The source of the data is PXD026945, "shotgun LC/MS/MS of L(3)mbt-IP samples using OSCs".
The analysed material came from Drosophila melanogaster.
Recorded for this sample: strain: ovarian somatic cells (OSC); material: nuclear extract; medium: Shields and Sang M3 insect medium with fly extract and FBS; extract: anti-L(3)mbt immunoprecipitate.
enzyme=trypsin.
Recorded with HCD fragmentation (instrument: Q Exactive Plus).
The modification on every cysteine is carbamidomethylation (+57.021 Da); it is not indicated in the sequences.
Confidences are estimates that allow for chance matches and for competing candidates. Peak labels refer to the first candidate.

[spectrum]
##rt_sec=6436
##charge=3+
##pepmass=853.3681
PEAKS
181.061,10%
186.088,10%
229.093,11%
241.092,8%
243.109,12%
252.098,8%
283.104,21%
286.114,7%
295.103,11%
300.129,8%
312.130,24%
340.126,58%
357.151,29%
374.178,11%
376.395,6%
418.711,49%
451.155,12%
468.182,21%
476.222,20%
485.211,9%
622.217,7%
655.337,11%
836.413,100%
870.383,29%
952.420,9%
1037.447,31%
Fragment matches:
b3 186.088
NN internal 229.093
b4 243.109
GNN internal 286.114
GNQ internal 300.129
b5-NH3 340.126
b5 357.151
y7++ 418.711
b6-NH3 468.182
y8++ 476.222
b6 485.211
y7 836.413
y16++ 870.383
y19++ 1037.447
Call: AGGGNQGNYGGNNQGFNN(deam)GGNNRRY
Estimated probability: 0.85
Lower-ranked matches: other (0.15)
Mods: deamidation on N18 | Intensity explained: 74%